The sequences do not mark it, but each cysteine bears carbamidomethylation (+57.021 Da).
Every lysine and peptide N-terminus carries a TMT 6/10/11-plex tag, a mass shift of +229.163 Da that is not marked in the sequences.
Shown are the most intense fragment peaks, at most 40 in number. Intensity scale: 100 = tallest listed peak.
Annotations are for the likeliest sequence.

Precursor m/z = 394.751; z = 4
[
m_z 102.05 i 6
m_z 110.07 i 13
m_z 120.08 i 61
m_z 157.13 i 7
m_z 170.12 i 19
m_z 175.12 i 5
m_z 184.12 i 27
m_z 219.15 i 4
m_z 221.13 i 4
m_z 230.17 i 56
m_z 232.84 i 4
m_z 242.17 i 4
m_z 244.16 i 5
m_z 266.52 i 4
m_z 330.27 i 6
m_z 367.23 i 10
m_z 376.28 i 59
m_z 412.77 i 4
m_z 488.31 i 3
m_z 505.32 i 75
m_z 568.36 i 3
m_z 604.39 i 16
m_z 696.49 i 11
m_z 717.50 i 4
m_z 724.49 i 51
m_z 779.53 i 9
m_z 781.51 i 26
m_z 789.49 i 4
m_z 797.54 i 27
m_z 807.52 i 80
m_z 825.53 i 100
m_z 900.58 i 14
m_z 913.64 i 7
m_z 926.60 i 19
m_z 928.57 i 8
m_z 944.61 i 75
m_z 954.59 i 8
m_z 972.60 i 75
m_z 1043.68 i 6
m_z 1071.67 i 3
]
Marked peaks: 376.28 = y(1)+ +K; 505.32 = y(2)+ +E; 604.39 = y(3)+ +V; 367.23 = b(1)+ +H; 184.12 = b(1)++; 724.49 = b(2)+ +K; 242.17 = b(2)+++; 825.53 = b(3)+ +T; 972.60 = b(4)+ +F; 1071.67 = b(5)+ +V; 244.16 = y(2)-H2O++; 807.52 = b(3)-H2O+; 954.59 = b(4)-H2O+; 696.49 = a(2)+; 797.54 = a(3)+; 944.61 = a(4)+; 1043.68 = a(5)+; 102.05 = immonium E; 110.07 = immonium H; 120.08 = immonium F; 230.17 = intact tag
Rank 1: HKTFVEK
P(correct): 0.99
Mods: only the fixed ones; Elemental formula: C65[13C]12H125N14[15N]3O17; Intensity explained: 83%; Backbone bonds with an ion: 6 of 6; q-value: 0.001; Residues whose order the peaks leave open: none

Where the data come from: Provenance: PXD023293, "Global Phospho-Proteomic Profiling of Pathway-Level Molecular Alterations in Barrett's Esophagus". Organism(s): Homo sapiens. The sample: material: esophageal biopsy; multiplexed: Barrett's esophagus, paired adjacent normal and non-Barrett's control biopsies. Digestion of the proteins employed trypsin. Instrument for these spectra: Q Exactive HF-X. These are deconvoluted peaks, so an ion of higher charge, the precursor included, can appear at its 1+ m/z.